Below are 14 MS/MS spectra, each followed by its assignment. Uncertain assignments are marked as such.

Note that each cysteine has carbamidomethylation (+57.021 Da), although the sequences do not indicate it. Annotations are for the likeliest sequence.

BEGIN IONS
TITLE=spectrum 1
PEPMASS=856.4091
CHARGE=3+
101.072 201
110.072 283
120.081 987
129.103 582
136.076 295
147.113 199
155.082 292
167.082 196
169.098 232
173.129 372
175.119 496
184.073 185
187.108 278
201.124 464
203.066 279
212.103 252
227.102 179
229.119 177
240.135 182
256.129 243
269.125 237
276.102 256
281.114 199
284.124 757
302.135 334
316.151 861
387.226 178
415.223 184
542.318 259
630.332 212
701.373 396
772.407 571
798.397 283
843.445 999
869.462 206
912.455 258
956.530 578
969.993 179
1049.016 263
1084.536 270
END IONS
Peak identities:
175.119 → y1
630.332 → y6
701.373 → y7
772.407 → y8
843.445 → y9
956.530 → y10
269.125 → b3-H3PO4
316.151 → internal VDT
101.072 → immonium Q
110.072 → immonium H
Possible sequences:
1. ANT(ph)ISHVDTTTM(ox)QLIAAANAQAAR selected as M+2	40%
2. ANTIS(ph)HVDTTTM(ox)QLIAAANAQAAR selected as M+2	30%
3. ANTISHVDT(ph)TTM(ox)QLIAAANAQAAR selected as M+2	5%
4. ANTISHVDTTT(ph)M(ox)QLIAAANAQAAR selected as M+2	5%
The doubt is over which residue is modified.
Protein: C2H2 transcription factor (NCU09496, Q7S009)

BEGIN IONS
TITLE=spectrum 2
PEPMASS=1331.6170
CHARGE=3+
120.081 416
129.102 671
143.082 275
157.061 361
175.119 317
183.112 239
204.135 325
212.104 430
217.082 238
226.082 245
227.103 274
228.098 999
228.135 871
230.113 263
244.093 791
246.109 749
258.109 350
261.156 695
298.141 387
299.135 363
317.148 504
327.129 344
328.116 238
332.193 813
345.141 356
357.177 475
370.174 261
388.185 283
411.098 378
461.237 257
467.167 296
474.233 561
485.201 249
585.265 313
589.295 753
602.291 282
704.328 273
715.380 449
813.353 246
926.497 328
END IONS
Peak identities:
175.119 → y1
813.353 → y6
585.265 → y9++
246.109 → b3
317.148 → b4
388.185 → b5
474.233 → y4-H3PO4
602.291 → y5-H3PO4
715.380 → y6-H3PO4
157.061 → b2-H2O
228.098 → b3-H2O
299.135 → b4-H2O
370.174 → b5-H2O
485.201 → b6-H2O
212.104 → internal SAA-H2O
230.113 → internal SAA
258.109 → internal AAD
345.141 → internal AADS
357.177 → internal DQI
Possible sequences:
1. SSAAADSIANSNINTTHLDPVDAAIMNQDQIIQT(ph)ESR selected as M+1	35%
2. SSAAADSIANSNINTTHLDPVDAAIMNQDQIIQTES(ph)R selected as M+1	20%
The doubt is over which residue is modified.

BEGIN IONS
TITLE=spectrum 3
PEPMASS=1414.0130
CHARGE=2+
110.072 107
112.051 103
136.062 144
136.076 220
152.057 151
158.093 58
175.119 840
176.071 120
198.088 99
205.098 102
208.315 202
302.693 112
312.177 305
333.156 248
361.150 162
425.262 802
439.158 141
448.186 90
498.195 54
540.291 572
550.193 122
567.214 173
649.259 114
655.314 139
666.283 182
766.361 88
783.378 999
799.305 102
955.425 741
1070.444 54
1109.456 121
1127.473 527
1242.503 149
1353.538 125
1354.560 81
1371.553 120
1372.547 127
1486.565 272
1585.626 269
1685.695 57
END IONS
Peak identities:
175.119 → y1
312.177 → y2
425.262 → y3
540.291 → y4
655.314 → y5
783.378 → y7
955.425 → y9
1070.444 → y10
1127.473 → y11
1242.503 → y12
1371.553 → y13
1486.565 → y14
1585.626 → y15
158.093 → y1-NH3
766.361 → y7-NH3
1109.456 → y11-H2O
1353.538 → y13-H2O
198.088 → b3-H2O
361.150 → b4-H2O
448.186 → b5-H3PO4
110.072 → immonium H
136.076 → immonium Y
1372.547 → y13 M+1
Possible sequences:
1. GASYS(ph)S(ph)ENGQVVDEDGDGDGADDLHR selected as M+2	70%
2. GAS(ph)YSS(ph)ENGQVVDEDGDGDGADDLHR selected as M+2	20%
The doubt is over which residue is modified.
Protein: Amino acid permease/ SLC12A domain-containing protein (NCU10276, A7UWH5)

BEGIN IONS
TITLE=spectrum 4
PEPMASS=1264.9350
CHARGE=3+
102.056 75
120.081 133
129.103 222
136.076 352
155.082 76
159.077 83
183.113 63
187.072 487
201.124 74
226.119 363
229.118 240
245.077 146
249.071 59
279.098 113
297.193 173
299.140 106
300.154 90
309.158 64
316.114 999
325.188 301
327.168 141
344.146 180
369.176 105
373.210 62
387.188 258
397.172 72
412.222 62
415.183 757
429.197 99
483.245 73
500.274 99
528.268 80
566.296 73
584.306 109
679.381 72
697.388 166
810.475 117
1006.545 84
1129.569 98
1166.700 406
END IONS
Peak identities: nothing assigned
Possible sequences: not identified

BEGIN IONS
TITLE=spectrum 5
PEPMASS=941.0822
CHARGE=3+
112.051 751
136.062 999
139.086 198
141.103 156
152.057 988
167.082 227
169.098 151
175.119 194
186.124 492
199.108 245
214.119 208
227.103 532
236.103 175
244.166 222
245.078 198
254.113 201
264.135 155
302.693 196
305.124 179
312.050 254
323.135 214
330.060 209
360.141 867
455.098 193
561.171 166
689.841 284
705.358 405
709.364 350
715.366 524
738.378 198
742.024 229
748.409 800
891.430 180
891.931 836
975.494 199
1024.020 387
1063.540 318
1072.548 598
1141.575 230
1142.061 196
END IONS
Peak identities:
175.119 → y1
748.409 → y8
975.494 → y22++
1024.020 → y23++
1072.548 → y24++
1063.540 → y24-H2O++
Possible sequences:
1. ASS(ph)PSS(ph)PPAGGSTGVSSARPSSPPPPGGAR selected as M+1	25%
2. AS(ph)S(ph)PSSPPAGGSTGVSSARPSSPPPPGGAR selected as M+1	10%
3. ASS(ph)PS(ph)SPPAGGSTGVSSARPSSPPPPGGAR selected as M+1	10%
4. AS(ph)SPSS(ph)PPAGGSTGVSSARPSSPPPPGGAR selected as M+1	5%
The doubt is over which residue is modified.

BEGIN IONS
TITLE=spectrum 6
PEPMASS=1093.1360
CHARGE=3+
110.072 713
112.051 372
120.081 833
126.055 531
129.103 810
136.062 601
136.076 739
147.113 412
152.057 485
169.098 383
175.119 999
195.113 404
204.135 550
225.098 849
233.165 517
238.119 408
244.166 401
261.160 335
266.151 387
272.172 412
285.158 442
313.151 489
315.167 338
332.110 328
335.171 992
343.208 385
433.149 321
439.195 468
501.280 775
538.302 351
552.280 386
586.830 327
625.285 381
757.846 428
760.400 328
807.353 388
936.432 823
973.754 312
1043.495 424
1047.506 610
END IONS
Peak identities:
175.119 → y1
343.208 → y3
501.280 → y5
760.400 → y8
1047.506 → y11
261.160 → b2
233.165 → a2
266.151 → internal PPA
433.149 → internal PPAS(ph)
110.072 → immonium H
120.081 → immonium F
136.076 → immonium Y
Possible sequences:
1. IFPPAS(ph)PVTENDADHDS(ph)YLSAETASGTPAR selected as M+1	30%
2. IFPPAS(ph)PVT(ph)ENDADHDSYLSAETASGTPAR selected as M+1	10%
3. IFPPAS(ph)PVTENDADHDSY(ph)LSAETASGTPAR selected as M+1	5%
4. IFPPASPVT(ph)ENDADHDS(ph)YLSAETASGTPAR selected as M+1	5%
The doubt is over which residue is modified.

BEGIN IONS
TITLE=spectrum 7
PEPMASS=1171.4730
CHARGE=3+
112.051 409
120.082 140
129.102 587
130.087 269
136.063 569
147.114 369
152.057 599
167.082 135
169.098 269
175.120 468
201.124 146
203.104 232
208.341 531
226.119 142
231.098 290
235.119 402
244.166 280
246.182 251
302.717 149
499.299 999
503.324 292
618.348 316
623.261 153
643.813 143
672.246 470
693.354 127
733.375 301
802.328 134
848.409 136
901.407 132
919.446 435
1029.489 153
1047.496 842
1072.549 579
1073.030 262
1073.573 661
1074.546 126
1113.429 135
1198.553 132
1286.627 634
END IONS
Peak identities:
147.114 → y1
246.182 → y2
503.324 → y4
618.348 → y5
733.375 → y6
848.409 → y7
919.446 → y8
1047.496 → y10
231.098 → b2
129.102 → y1-H2O
130.087 → y1-NH3
1029.489 → y10-H2O
1286.627 → y13-H3PO4
643.813 → y13-H3PO4++
693.354 → y14-H3PO4++
672.246 → b13-H3PO4++
203.104 → a2
Possible sequences:
1. TEPHS(ph)GNVS(ph)EAGDLASTTDVAS(ph)VGAADDDKEVK	40%
2. TEPHSGNVS(ph)EAGDLAS(ph)TTDVAS(ph)VGAADDDKEVK	5%
3. TEPHS(ph)GNVSEAGDLAS(ph)TTDVAS(ph)VGAADDDKEVK	5%
The doubt is over which residue is modified.

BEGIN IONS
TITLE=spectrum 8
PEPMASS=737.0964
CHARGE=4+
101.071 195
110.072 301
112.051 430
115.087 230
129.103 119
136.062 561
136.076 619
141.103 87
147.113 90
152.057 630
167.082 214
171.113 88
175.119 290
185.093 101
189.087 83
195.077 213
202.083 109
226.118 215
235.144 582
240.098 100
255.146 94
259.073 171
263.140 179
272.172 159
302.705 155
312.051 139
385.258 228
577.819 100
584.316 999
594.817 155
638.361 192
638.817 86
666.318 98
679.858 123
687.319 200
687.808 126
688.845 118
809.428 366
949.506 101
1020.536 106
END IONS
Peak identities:
175.119 → y1
272.172 → y2
584.316 → y5
809.428 → y7
263.140 → b2
255.146 → y2-NH3
235.144 → a2
101.071 → immonium Q
110.072 → immonium H
136.076 → immonium Y
Possible sequences:
1. YVTSNS(ph)PTSPTTVQQHAQQPQPSQPR selected as M+1	20%
2. YVTSNSPTS(ph)PTTVQQHAQQPQPSQPR selected as M+1	20%
The doubt is over which residue is modified.

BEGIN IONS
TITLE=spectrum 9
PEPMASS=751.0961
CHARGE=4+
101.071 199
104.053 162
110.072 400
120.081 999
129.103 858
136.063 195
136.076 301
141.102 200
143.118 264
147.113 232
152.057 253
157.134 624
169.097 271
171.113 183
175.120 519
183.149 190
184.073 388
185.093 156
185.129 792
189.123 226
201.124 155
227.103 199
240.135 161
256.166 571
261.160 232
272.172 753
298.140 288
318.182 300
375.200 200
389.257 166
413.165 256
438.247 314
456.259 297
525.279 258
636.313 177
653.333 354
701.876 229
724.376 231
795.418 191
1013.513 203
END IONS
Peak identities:
175.120 → y1
272.172 → y2
456.259 → y4
185.129 → b2
256.166 → b3
438.247 → y4-H2O
525.279 → y5-H3PO4
653.333 → y6-H3PO4
724.376 → y7-H3PO4
795.418 → y8-H3PO4
157.134 → a2
141.102 → internal PA-CO
169.097 → internal PA
185.093 → internal PS
227.103 → internal EP
298.140 → internal PAE
413.165 → internal PEAD
101.071 → immonium Q
104.053 → immonium M
110.072 → immonium H
Possible sequences:
1. LAALATADHQMKPAEPEADM(ox)AAQS(ph)PSPR selected as M+1	65%
2. LAALATADHQMKPAEPEADM(ox)AAQSPS(ph)PR selected as M+1	15%
3. LAALATADHQM(ox)KPAEPEADMAAQS(ph)PSPR selected as M+1	10%
The doubt is over which residue is modified.
Protein: DUF4045 domain-containing protein (NCU00219, Q7RXK8)

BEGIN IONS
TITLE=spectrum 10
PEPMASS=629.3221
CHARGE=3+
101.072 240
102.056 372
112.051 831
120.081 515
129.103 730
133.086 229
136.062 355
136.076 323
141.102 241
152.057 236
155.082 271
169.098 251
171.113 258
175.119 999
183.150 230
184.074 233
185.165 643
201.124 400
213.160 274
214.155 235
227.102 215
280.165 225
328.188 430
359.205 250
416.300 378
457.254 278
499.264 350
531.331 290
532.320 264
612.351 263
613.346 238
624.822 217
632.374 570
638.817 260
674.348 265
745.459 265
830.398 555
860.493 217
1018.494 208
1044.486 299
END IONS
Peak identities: nothing assigned
Possible sequences: no reliable match

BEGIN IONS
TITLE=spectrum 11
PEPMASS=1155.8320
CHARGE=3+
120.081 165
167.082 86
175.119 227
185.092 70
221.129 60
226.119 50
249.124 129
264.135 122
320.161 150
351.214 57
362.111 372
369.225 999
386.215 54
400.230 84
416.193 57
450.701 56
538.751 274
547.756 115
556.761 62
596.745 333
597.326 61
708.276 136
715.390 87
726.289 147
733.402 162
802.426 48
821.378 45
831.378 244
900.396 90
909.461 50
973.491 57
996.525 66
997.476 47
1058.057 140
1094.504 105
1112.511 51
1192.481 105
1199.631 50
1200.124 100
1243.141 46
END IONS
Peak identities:
175.119 → y1
369.225 → y3
831.378 → y7
416.193 → y7++
1192.481 → y10
596.745 → y10++
249.124 → b2
320.161 → b3
351.214 → y3-H2O
733.402 → y7-H3PO4
900.396 → y8-H3PO4
450.701 → y8-H3PO4++
1094.504 → y10-H3PO4
547.756 → y10-H3PO4++
821.378 → b8-H2O
221.129 → a2
167.082 → internal PS-H2O
185.092 → internal PS
362.111 → internal PPS(ph)
120.081 → immonium F
Possible sequences:
1. TFALSDGFVGTDPSPSSCSSSALPPS(ph)PPST(ph)PPR selected as M+2	45%
2. TFALSDGFVGTDPSPSSCSSSALPPS(ph)PPS(ph)TPPR selected as M+2	15%
The doubt is over which residue is modified.

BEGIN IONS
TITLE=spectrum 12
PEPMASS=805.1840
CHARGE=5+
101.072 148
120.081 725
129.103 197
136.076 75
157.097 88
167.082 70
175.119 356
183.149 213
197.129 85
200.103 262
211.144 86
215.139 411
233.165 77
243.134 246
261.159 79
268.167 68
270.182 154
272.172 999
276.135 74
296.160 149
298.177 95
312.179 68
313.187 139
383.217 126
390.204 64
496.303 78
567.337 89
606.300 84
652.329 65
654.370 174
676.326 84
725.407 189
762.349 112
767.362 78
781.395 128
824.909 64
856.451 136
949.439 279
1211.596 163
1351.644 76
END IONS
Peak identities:
175.119 → y1
312.179 → y2
383.217 → y3
496.303 → y4
567.337 → y5
654.370 → y6
725.407 → y7
856.451 → y8
1351.644 → y13
676.326 → y13++
781.395 → y15++
824.909 → y16++
243.134 → b2
296.160 → b3-H2O
215.139 → a2
183.149 → internal PI-CO
200.103 → internal AQ
211.144 → internal PI
276.135 → internal QF
298.177 → internal SPI
313.187 → internal IAQ
101.072 → immonium Q
120.081 → immonium F
Possible sequences:
1. EIAQPTGDKTAAQFSVS(ph)PSTFQSPISSSSFMASALAHR selected as M+2	45%
2. EIAQPTGDKTAAQFS(ph)VSPSTFQSPISSSSFMASALAHR selected as M+2	10%
3. EIAQPTGDKTAAQFSVSPS(ph)TFQSPISSSSFMASALAHR selected as M+2	10%
4. EIAQPT(ph)GDKTAAQFSVSPSTFQSPISSSSFMASALAHR selected as M+2	5%
The doubt is over which residue is modified.

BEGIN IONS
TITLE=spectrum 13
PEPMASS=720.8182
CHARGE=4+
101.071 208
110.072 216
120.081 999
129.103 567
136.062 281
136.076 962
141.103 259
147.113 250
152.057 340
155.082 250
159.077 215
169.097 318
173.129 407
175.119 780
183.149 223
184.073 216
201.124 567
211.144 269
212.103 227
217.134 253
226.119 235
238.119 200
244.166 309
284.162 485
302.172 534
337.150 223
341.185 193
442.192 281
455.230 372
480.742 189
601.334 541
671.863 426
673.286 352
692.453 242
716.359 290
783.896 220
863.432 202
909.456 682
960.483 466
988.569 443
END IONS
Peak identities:
175.119 → y1
601.334 → y5
716.359 → y6
863.432 → y7
960.483 → y8
480.742 → y8++
442.192 → internal PGTAD
101.071 → immonium Q
120.081 → immonium F
136.076 → immonium Y
Possible sequences:
1. RTQTEATSDSY(ph)PGTADASPFDSPLER selected as M+1	10%
2. RTQT(ph)EATSDSYPGTADASPFDSPLER selected as M+1	10%
3. RT(ph)QTEATSDSYPGTADASPFDSPLER selected as M+1	10%
4. RTQTEAT(ph)SDSYPGTADASPFDSPLER selected as M+1	5%
The doubt is over which residue is modified.

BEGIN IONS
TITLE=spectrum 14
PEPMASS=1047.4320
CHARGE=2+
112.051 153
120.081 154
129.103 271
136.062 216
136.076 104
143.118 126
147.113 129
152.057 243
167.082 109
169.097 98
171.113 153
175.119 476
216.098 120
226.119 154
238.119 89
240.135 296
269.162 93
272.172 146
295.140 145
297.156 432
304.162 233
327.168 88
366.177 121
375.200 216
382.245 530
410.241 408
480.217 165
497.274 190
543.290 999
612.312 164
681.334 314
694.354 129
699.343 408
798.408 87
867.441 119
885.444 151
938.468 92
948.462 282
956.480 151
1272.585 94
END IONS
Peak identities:
175.119 → y1
304.162 → y2
375.200 → y3
543.290 → y5
171.113 → b2
612.312 → y6-H3PO4
699.343 → y7-H3PO4
798.408 → y8-H3PO4
885.444 → y9-H3PO4
956.480 → y10-H3PO4
1272.585 → y13-H3PO4
240.135 → b3-H3PO4
297.156 → b4-H3PO4
410.241 → b5-H3PO4
497.274 → b6-H3PO4
143.118 → a2
169.097 → internal PA
216.098 → internal SQ
Possible sequences:
1. GLS(ph)GLSQSNDASVSS(ph)PAAER selected as M+1	50%
2. GLSGLS(ph)QSNDASVSS(ph)PAAER selected as M+1	45%
The doubt is over which residue is modified.
Protein: Translation initiation factor 4E (NCU03717, Q7S7Y2)

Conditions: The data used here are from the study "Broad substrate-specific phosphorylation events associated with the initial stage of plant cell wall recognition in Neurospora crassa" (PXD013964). The sample analysed here came from Neurospora crassa. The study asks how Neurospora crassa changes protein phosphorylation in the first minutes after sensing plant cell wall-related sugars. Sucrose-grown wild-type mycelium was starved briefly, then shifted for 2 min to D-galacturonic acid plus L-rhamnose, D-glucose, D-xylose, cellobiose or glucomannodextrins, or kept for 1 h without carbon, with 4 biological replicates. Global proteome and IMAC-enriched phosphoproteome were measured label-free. Enzyme used for proteolysis: trypsin. Acquisition instrument: Q Exactive.